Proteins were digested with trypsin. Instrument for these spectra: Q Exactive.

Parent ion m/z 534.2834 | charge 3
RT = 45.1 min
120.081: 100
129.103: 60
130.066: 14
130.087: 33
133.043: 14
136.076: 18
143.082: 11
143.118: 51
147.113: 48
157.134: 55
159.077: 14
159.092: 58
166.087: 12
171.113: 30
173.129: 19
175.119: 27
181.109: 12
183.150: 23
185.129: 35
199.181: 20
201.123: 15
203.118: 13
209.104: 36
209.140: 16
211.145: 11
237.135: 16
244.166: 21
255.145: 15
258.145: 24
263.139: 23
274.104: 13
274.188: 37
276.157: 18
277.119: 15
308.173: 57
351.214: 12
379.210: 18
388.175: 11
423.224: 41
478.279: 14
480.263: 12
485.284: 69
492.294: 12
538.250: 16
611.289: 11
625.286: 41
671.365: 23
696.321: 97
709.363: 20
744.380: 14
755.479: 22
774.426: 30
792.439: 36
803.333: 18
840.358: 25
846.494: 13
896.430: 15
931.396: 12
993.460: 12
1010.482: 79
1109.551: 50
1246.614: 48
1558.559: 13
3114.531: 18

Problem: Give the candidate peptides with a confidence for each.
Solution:
1. LAVAHVNSIASDFEK (prob. 0.99)

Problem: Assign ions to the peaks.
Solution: 120.081 = imm F, 696.321 = y6, 1010.482 = y9, 129.103 = y1-H2O, 308.173 = VAH internal, 157.134 = a2, 143.118 = AV-CO internal, 1109.551 = y10, 1246.614 = y11, 147.113 = y1, 625.286 = y5, 423.224 = y3, 209.104 = AH internal, 792.439 = b8, 185.129 = b2, 130.087 = y1-NH3, 171.113 = AV internal, 774.426 = b8-H2O, 258.145 = y2-H2O, 173.129 = SI-CO internal, 276.157 = y2, 379.210 = AVAH internal, 237.135 = HV internal, 209.140 = HV-CO internal, 538.250 = y4, 201.123 = SI internal, 896.430 = y8, 277.119 = FE internal, 744.380 = y14 2+, 159.077 = AS internal, 274.104 = ASD internal, 492.294 = b5, 181.109 = AH-CO internal, 993.460 = y9-NH3
Probably mixed in: FMAHC[Carbamidomethyl]GVQWPNVR, 3+, precursor 534.59. Ions: 175.119 = y1, 274.188 = y2, 485.284 = y4, 671.365 = y5, 803.333 = b7, 931.396 = b8